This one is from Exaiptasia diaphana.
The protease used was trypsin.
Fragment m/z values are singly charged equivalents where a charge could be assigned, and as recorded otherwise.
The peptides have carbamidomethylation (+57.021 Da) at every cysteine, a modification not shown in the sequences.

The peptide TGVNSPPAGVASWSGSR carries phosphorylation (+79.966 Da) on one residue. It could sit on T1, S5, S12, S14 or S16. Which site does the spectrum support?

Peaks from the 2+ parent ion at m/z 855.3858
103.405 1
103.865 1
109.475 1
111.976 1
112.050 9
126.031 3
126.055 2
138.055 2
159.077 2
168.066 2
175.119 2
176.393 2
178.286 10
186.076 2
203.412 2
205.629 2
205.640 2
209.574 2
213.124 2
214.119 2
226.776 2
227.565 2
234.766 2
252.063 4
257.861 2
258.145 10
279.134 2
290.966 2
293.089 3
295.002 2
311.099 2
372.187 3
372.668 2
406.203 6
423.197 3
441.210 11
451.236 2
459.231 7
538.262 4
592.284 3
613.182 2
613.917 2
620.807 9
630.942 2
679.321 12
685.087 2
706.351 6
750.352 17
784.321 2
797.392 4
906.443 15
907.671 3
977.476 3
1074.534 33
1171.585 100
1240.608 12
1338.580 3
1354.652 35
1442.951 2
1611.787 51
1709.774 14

S5 accounts for b3 at 258.145, b4 at 372.187 and y13 at 1338.580, which T1 cannot do. The ions y7 at 750.352, y11 at 1074.534 and y12 at 1171.585 fit S5 and not S12. Ion evidence (y7 at 750.352, y11 at 1074.534 and y12 at 1171.585) fits S5, not S14. The answer is S5, corresponding to TGVNS(+79.97)PPAGVASWSGSR.

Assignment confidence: almost certain
Matched peaks:
- 175.119: y1
- 406.203: y4
- 592.284: y5
- 679.321: y6
- 750.352: y7
- 906.443: y9
- 977.476: y10
- 1074.534: y11
- 1171.585: y12
- 1338.580: y13
- 159.077: b2
- 258.145: b3
- 372.187: b4
- 1240.608: y13-H3PO4
- 620.807: y13-H3PO4²⁺
- 1354.652: y14-H3PO4
- 441.210: b5-H3PO4
- 538.262: b6-H3PO4
- 706.351: b8-H3PO4
- 1709.774: parent
- 214.119: internal VN